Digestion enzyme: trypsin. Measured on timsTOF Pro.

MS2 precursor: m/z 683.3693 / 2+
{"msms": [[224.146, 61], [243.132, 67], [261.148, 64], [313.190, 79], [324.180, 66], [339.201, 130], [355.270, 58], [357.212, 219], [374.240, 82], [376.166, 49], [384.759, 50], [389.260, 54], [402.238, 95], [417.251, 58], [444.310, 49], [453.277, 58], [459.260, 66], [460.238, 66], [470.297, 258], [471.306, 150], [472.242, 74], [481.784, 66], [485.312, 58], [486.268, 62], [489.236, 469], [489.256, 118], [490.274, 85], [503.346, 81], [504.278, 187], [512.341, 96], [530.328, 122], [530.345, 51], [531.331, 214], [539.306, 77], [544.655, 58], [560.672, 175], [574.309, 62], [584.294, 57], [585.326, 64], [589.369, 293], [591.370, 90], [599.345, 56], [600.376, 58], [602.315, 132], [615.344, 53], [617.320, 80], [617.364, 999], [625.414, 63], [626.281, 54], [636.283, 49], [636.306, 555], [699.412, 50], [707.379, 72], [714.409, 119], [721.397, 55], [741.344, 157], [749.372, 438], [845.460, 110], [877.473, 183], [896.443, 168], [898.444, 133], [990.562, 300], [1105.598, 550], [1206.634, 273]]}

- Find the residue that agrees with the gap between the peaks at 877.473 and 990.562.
  Gap of 113.089 observed, consistent with residue mass 113.084 for leucine or isoleucine (L/I).

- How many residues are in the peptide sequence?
  The peptide has 11 residues.

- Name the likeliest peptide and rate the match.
  DKLIFPYLDLE
P(correct): 99%
Other candidates: none found

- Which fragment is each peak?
  b5 = 617.364 | b9 = 1105.598 | internal PYLD = 489.236 | y6 = 749.372 | b8 = 990.562 | a5 = 589.369 | b4 = 470.297 | b3 = 357.212 | b7 = 877.473 | y7 = 896.443 | internal PYLDL = 602.315 | b3-H2O = 339.201 | b6 = 714.409 | y4 = 489.256 | internal LIF = 374.240 | y2-H2O = 243.132 | y2 = 261.148 | internal KLI = 355.270 | b4-NH3 = 453.277 | b5-H2O = 599.345 | y3 = 376.166

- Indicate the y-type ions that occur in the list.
  y2, y3, y4, y6 and y7.

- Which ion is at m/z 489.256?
  Peak m/z 489.256 -> y4: the last 4 residues (LDLE), charge 1+.